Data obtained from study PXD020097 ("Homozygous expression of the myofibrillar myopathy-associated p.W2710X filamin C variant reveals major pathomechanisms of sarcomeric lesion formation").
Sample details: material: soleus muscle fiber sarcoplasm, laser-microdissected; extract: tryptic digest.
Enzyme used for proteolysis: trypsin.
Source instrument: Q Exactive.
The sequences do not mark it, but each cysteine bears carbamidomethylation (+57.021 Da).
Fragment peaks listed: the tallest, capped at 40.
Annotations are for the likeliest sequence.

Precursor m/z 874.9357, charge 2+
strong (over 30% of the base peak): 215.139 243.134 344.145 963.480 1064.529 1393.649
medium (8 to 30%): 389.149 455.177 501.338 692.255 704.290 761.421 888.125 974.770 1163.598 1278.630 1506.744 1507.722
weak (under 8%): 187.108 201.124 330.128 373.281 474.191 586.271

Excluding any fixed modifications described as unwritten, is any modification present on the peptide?
The answer is yes: deamidation on N9.

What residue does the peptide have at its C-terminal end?
K (lysine).

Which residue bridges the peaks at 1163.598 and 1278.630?
A residue mass of 115.027, that of aspartate (D), matches the observed gap of 115.032.

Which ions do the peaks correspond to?
201.124 (internal-VT), 215.139 (a2), 243.134 (b2), 330.128 (internal-DDV), 344.145 (internal-LDD), 373.281 (y3), 389.149 (internal-MEQ), 501.338 (y4), 586.271 (b5), 761.421 (y6), 963.480 (y8), 1064.529 (y9), 1163.598 (y10), 1278.630 (y11), 1393.649 (y12), 1506.744 (y13)

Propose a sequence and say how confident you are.
LELDDVTSN[Deamidated]MEQIIK
How sure: near certain, 98%

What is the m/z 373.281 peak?
m/z 373.281 is assigned as y3, that is, the last 3 residues (IIK), charge 1+.

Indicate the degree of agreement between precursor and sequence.
Theoretical m/z 874.9348; mass error +1.1 ppm.

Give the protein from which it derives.
Myosin-6 (Myh6, Q02566), residues 1228 to 1242; the same sequence is also encoded elsewhere (other genes: 1).

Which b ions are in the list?
b2 and b5.